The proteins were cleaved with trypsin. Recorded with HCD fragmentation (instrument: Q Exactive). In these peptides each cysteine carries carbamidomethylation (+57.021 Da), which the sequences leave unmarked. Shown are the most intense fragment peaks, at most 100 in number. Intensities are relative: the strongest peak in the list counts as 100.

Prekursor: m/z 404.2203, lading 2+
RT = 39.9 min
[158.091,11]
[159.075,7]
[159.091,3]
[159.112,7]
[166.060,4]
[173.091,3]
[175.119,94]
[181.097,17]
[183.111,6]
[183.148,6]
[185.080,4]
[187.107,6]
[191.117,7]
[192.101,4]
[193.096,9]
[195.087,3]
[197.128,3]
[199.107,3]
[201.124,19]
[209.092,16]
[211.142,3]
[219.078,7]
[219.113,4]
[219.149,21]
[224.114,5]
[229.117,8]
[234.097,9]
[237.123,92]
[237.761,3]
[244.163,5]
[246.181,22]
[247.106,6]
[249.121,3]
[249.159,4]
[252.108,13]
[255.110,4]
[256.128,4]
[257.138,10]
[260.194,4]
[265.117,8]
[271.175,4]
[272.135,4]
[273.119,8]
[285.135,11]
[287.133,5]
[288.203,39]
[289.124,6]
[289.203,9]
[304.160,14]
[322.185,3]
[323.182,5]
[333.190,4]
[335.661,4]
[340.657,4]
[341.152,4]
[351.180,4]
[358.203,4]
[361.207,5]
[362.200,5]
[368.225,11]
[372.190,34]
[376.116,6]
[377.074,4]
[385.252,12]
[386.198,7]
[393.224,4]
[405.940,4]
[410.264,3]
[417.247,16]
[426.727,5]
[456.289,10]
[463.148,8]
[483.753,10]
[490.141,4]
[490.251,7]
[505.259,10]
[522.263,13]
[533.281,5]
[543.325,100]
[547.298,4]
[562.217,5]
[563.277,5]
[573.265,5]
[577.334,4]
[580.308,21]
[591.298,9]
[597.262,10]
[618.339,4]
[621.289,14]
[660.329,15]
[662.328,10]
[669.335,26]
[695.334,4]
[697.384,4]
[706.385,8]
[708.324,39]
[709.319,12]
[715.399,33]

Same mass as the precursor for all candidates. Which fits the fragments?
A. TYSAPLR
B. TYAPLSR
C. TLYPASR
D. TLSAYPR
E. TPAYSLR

Chosen: A (TYSAPLR).

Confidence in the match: 99%
Peaks accounted for: 158.091 -> y1-NH3+ | 175.119 -> y1+ | 237.123 -> a2+ | 247.106 -> b2-H2O+ | 256.128 -> int. SAP | 265.117 -> b2+ | 271.175 -> y2-NH3+ | 288.203 -> y2+ | 368.225 -> y3-NH3+ | 385.252 -> y3+ | 456.289 -> y4+ | 543.325 -> y5+ | 706.385 -> y6+